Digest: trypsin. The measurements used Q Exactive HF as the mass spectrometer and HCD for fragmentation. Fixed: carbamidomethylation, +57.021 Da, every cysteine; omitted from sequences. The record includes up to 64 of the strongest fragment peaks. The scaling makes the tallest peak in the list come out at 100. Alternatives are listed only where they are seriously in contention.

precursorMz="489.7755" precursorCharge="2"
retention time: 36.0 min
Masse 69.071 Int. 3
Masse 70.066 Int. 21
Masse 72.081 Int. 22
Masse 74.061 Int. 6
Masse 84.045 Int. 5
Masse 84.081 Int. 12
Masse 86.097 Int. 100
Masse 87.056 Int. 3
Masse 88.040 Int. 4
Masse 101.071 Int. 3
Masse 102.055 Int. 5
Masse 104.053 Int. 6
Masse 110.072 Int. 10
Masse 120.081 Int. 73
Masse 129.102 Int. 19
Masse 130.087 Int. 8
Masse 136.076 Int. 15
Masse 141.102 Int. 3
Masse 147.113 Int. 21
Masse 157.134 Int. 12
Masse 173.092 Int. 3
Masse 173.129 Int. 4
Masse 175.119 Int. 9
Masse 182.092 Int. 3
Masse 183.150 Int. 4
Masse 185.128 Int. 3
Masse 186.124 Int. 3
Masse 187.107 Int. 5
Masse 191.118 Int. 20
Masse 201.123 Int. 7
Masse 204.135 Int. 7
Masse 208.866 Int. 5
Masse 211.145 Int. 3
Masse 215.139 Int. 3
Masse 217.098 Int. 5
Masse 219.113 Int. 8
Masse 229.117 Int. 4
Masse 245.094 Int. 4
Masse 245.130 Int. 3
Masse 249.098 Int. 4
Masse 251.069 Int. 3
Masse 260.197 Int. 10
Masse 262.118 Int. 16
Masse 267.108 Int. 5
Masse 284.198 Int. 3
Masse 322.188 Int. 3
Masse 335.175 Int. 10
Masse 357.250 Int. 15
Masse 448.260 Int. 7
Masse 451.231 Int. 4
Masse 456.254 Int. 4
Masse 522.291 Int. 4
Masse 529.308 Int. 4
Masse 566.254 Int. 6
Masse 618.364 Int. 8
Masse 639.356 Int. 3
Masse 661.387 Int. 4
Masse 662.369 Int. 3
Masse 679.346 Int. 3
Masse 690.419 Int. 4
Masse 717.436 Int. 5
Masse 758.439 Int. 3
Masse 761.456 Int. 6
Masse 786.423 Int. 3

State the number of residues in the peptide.
Residue count: 9.

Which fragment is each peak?
86.10 (immonium L/I), 120.08 (immonium F), 72.08 (immonium V), 147.11 (y1), 129.10 (y1-H2O), 262.12 (b2), 84.08 (immonium K-NH3), 335.18 (y3), 130.09 (y1-NH3), 618.36 (y6), 204.14 (y2), 448.26 (y4), 104.05 (immonium M), 717.44 (y7), 187.11 (y2-NH3), 245.09 (b2-NH3), 245.13 (int. IM), 284.20 (int. GII), 87.06 (immonium N), 186.12 (y2-H2O)

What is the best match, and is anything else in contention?
FNVGIIMGK 99%

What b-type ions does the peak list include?
b2.